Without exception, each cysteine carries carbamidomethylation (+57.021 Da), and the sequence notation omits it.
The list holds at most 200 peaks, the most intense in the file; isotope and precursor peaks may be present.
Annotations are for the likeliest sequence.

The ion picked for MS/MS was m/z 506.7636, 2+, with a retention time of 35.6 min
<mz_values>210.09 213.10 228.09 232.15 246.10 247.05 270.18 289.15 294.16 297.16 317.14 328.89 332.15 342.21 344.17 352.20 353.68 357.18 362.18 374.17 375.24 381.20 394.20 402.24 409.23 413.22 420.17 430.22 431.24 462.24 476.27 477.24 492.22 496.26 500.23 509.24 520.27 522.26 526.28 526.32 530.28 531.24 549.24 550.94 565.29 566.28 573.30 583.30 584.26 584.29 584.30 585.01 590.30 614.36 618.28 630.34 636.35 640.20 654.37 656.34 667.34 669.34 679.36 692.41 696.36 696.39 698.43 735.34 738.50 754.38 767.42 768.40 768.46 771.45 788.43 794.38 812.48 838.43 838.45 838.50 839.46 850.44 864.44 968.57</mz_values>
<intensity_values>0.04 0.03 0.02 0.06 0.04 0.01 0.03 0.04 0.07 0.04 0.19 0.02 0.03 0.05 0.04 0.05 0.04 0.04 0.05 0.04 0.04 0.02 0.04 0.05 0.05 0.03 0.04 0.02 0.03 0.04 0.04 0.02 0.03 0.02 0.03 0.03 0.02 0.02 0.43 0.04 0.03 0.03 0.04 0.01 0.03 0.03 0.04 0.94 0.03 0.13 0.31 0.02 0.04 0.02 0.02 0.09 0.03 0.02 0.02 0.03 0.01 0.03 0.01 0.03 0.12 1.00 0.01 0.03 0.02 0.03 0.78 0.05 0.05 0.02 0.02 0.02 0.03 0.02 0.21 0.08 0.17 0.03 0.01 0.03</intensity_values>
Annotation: 526.28 y4 | 583.30 y5 | 696.39 y6 | 767.42 y7 | 838.45 y8 | 246.10 b3 | 317.14 b4 | 430.22 b5 | 362.18 y3-NH3 | 509.24 y4-NH3 | 566.28 y5-NH3 | 679.36 y6-NH3 | 228.09 b3-H2O | 289.15 a4 | 584.30 y5 13C | 839.46 y8 13C
Candidates, best first:
1. SSAALGFGFR, probability 99%
Chemical formula: C46H69N13O13 | Monoisotopic mass: 1011.5138 Da | Share of listed intensity explained: 63% | Organism: Caulobacter vibrioides | Neutral mass: 1011.513 Da | Residues the ladder does not order: F7-R10

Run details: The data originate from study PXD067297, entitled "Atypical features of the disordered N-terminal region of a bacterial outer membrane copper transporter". The specimen is from Caulobacter vibrioides NA1000. Sample conditions: strain: NA1000; medium: PYE. For digestion, trypsin was used. Spectra were acquired on timsTOF Pro.